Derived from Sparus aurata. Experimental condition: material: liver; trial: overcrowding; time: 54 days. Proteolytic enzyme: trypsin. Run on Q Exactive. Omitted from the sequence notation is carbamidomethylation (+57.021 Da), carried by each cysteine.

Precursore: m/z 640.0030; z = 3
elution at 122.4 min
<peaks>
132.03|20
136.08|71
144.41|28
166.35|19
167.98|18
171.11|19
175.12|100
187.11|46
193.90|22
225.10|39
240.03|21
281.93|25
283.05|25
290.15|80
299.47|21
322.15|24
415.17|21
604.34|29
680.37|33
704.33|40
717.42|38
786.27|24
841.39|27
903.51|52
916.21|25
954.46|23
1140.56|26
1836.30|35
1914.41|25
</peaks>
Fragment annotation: 175.12 y1, 225.10 b2, 290.15 y2, 680.37 b7, 704.33 y5, 841.39 y6
Rank 1: HSGLLTAVLANHWLDDR
Estimated confidence: 0.90
Close rivals: none close
Modified residues: none | Calculated monoisotopic mass: 1916.9857 Da | Error: +0.8 ppm | Intensity explained: 33% | Bond coverage: 6 of 16 | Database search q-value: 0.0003